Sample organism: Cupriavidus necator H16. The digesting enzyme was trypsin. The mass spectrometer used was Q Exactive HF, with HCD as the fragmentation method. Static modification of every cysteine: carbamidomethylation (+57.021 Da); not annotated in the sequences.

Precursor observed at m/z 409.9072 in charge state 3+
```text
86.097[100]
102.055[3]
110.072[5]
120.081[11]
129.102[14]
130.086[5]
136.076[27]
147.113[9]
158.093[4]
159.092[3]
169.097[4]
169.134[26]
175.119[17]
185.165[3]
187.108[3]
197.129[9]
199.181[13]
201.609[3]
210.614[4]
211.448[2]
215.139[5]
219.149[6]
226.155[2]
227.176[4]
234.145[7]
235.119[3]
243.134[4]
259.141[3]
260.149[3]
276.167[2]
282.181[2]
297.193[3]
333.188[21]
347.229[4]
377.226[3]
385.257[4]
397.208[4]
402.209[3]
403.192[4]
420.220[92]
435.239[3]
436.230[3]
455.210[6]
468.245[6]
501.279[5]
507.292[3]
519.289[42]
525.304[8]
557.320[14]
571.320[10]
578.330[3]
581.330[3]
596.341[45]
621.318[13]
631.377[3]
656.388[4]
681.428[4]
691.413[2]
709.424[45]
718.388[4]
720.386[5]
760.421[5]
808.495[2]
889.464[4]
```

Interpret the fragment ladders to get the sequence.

Taking the precursor at m/z 409.9072 with its charge of 3+, we get a neutral mass of 1226.700 Da.

y fragments, read from the C-terminus, starting with one water and one proton (19.018):
y1 175.119: +156.101 = R
y2 276.167: +101.048 = T
y3 333.188: +57.021 = G
y4 420.220: +87.032 = S
y5 519.289: +99.069 = V
Whole peptide (MH+) minus the last y ion: 708.42 = an unresolved gap

b fragments, read from the N-terminus, starting with one proton (1.007):
b2 226.155: +225.148 = a gap, perhaps K + P
b3 297.193: +71.038 = A
b5 525.304: +228.111 = a gap, perhaps D + L/I, or E + V, or M + P
b6 596.341: +71.037 = A
b7 709.424: +113.083 = L/I
b8 808.495: +99.071 = V

These steps get as far as <gap 225.148>A<gap 228.111>ALVSGTR, leaving the gaps open. Mass does not tell L from I, so L stands for either.

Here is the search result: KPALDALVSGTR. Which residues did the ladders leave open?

The gap of 225.148 is KP, calculated 225.148.
The gap of 228.111 is LD, calculated 228.111.
Whole peptide: calculated 1226.698 Da, measured 1226.700.

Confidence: very high
Matched peaks: {"175.119": "y1 +R", "276.167": "y2 +T", "333.188": "y3 +G", "420.220": "y4 +S", "210.614": "y4^2", "519.289": "y5 +V", "260.149": "y5^2", "226.155": "b2 +KP", "297.193": "b3 +A", "525.304": "b5 +LD", "596.341": "b6 +A", "709.424": "b7 +L", "808.495": "b8 +V", "158.093": "y1-17", "259.141": "y2-17", "402.209": "y4-18", "403.192": "y4-17", "201.609": "y4-18^2", "501.279": "y5-18", "197.129": "b4-17^2", "507.292": "b5-18", "578.330": "b6-18", "691.413": "b7-18", "681.428": "a7", "169.097": "int PA", "187.108": "int VS", "282.181": "int PAL", "397.208": "int PALD", "468.245": "int PALDA", "581.330": "int PALDAL", "86.097": "immonium L/I"}